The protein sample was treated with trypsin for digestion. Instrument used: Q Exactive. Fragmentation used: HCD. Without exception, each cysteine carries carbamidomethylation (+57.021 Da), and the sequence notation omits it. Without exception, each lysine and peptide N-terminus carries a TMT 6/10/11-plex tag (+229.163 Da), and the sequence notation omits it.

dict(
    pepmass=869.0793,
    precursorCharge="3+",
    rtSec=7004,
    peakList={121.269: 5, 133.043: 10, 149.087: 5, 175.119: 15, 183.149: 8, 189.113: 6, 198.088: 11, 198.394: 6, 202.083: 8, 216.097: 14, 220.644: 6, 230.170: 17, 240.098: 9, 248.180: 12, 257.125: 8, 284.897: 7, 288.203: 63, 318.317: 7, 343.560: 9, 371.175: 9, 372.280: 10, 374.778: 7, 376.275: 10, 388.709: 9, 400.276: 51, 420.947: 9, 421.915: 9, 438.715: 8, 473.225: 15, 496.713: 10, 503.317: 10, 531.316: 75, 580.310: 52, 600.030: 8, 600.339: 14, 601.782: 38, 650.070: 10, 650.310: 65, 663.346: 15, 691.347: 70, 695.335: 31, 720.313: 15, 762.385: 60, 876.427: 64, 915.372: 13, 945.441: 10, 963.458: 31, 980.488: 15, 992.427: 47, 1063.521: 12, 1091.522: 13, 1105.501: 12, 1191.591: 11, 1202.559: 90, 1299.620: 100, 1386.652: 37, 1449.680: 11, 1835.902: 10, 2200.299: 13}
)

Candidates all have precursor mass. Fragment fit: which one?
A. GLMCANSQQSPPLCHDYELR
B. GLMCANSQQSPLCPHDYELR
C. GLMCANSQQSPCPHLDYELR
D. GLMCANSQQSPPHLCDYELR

Option A: GLMCANSQQSPPLCHDYELR.

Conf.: 99%
Annotated peaks:
| m/z | ion |
|---|---|
| 175.12 | y1 |
| 288.20 | y2 |
| 580.31 | y4 |
| 695.34 | y5 |
| 992.43 | y7 |
| 496.71 | y7++ |
| 1105.50 | y8 |
| 1202.56 | y9 |
| 601.78 | y9++ |
| 1299.62 | y10 |
| 650.31 | y10++ |
| 1386.65 | y11 |
| 400.28 | b2 |
| 531.32 | b3 |
| 691.35 | b4 |
| 762.39 | b5 |
| 876.43 | b6 |
| 963.46 | b7 |
| 1091.52 | b8 |
| 945.44 | b7-H2O |
| 372.28 | a2 |
| 503.32 | a3 |
| 1063.52 | a8 |
| 198.09 | int SQ-H2O |
| 202.08 | int NS |
| 216.10 | int SQ |
| 257.13 | int QQ |
| 371.18 | int PLC |
| 720.31 | int PPLCHD |
| 133.04 | Imm-C(cam) |
| 230.17 | whole tag |